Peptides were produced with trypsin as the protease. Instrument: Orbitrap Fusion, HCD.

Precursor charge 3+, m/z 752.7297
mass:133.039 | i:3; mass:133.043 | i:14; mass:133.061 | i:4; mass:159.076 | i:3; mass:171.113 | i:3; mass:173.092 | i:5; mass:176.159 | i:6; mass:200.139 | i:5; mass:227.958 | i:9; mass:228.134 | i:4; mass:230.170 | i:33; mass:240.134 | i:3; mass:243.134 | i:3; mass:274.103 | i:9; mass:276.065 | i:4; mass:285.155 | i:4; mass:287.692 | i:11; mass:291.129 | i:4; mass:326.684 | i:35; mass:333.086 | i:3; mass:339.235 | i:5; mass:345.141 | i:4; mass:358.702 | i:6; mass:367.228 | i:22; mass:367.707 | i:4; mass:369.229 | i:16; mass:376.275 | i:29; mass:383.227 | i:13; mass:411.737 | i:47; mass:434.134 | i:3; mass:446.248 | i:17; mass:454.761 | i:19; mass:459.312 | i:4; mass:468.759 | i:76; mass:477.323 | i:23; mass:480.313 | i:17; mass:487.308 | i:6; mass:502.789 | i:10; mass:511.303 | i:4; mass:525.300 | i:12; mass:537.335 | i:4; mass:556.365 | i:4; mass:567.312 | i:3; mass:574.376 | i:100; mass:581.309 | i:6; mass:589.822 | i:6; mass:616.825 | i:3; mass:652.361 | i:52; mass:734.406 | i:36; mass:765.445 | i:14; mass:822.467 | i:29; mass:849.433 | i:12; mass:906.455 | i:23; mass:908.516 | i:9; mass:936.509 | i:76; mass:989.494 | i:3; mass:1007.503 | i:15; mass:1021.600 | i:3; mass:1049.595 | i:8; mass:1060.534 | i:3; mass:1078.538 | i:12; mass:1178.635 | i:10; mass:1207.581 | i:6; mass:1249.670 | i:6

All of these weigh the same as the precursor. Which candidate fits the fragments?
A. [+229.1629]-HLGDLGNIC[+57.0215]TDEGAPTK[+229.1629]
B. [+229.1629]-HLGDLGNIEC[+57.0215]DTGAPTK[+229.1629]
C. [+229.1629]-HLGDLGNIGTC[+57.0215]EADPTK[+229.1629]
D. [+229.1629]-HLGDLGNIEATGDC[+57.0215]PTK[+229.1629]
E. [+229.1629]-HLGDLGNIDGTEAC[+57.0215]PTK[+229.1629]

Choice D ([+229.1629]-HLGDLGNIEATGDC[+57.0215]PTK[+229.1629]).

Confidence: very high, 99%
Assigned peaks: imm C(cam) (133.043) | internal-TG (159.076) | internal-LG (171.113) | internal-AT (173.092) | internal-NI-CO (200.139) | internal-NI (228.134) | whole tag (230.170) | internal-IE (243.134) | internal-TGD (274.103) | internal-DC[+57.0215] (276.065) | internal-LGN (285.155) | y(3)++ (287.692) | b(4)++ (326.684) | internal-GDC[+57.0215] (333.086) | a(1) (339.235) | internal-ATGD (345.141) | y(4)-H2O++ (358.702) | b(1) (367.228) | y(4)++ (367.707) | y(1) (376.275) | b(5)++ (383.227) | b(6)++ (411.737) | internal-TGDC[+57.0215] (434.134) | y(2)-H2O (459.312) | b(7)++ (468.759) | y(2) (477.323) | b(2) (480.313) | b(8)++ (525.300) | b(3) (537.335) | y(3)-H2O (556.365) | y(3) (574.376) | b(9)-NH3++ (581.309) | b(9)++ (589.822) | b(10)-NH3++ (616.825) | b(4) (652.361) | y(4) (734.406) | b(5) (765.445) | b(6) (822.467) | y(5) (849.433) | y(6) (906.455) | a(7) (908.516) | b(7) (936.509) | y(7)-H2O (989.494) | y(7) (1007.503) | a(8) (1021.600) | b(8) (1049.595) | y(8)-H2O (1060.534) | y(8) (1078.538) | b(9) (1178.635) | y(9) (1207.581) | b(10) (1249.670)